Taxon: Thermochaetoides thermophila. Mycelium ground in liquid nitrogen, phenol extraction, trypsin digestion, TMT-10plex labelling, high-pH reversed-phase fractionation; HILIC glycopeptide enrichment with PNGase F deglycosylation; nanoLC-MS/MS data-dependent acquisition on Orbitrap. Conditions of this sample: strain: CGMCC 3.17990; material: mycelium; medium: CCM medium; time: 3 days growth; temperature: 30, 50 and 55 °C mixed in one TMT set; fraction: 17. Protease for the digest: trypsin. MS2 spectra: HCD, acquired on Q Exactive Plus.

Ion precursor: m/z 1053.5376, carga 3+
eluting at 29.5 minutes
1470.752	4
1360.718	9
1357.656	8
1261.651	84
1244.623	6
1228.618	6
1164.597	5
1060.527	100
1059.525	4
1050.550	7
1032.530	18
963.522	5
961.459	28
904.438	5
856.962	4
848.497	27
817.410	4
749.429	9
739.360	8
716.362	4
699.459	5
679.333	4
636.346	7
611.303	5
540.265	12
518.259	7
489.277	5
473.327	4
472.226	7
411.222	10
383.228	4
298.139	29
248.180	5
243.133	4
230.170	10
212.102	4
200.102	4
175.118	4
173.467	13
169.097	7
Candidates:
1) (tmt)-GAC(cam)PTTSGVPAEIEAQVPNSN(deam)VIFSNIR (high)
Modified residues: a TMT 6/10/11-plex tag on the N-terminus, carbamidomethylation on C3 and deamidation on N21; Chemical formula: C133[13C]4H221N36[15N]O46S; Theoretical neutral mass: 3157.5917 Da; Explained intensity: 88%; From protein: Glucanase (CTHT_0031000, G0S477); Position in protein: 417-444; Observed mass: 3157.591 Da
Annotated peaks:
175.118: y1 +R
489.277: y4 +SNI
636.346: y5 +F
749.429: y6 +I
848.497: y7 +V
963.522: y8 +N(deam)
1050.550: y9 +S
1164.597: y10 +N
1261.651: y11 +P
1360.718: y12 +V
518.259: b3 +(tmt)-GAC(cam)
716.362: b5 +PT
817.410: b6 +T
904.438: b7 +S
961.459: b8 +G
1060.527: b9 +V
1228.618: b11 +PA
1357.656: b12 +E
1470.752: b13 +I
1244.623: y11-NH3
1032.530: a9
169.097: internal PA
200.102: internal AQ
212.102: internal PN
243.133: internal EI
298.139: internal PAE
411.222: internal PAEI
540.265: internal PAEIE
611.303: internal PAEIEA
230.170: cleaved tag